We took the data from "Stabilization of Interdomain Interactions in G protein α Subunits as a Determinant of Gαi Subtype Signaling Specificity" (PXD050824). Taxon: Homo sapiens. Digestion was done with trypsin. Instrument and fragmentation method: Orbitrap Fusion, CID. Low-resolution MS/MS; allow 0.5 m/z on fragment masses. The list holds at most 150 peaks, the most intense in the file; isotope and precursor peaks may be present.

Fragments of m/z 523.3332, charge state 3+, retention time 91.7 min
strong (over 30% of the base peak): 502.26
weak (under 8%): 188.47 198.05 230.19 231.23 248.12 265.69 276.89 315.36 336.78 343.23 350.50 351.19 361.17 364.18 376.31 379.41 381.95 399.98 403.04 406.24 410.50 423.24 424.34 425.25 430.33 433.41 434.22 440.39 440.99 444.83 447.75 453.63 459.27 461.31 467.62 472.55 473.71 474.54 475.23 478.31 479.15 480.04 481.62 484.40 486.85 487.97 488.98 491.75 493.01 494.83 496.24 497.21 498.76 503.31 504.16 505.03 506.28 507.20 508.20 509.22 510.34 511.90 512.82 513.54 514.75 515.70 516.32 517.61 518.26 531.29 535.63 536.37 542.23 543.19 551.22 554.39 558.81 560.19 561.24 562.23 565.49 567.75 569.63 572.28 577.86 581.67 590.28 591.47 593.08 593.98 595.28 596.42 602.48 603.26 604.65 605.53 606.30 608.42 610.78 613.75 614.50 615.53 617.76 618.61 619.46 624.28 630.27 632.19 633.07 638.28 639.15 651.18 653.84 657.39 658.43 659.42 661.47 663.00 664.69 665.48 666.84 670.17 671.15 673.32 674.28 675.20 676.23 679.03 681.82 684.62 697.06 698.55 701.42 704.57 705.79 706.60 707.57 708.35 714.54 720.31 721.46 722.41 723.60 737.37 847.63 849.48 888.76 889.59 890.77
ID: [TMT6plex]-IK[TMT6plex]FPTM[Oxidation]K[TMT6plex]
Confidence: low, 60%
Neutral mass: 1566.978 Da
Peak annotations:
- 424.34: b3++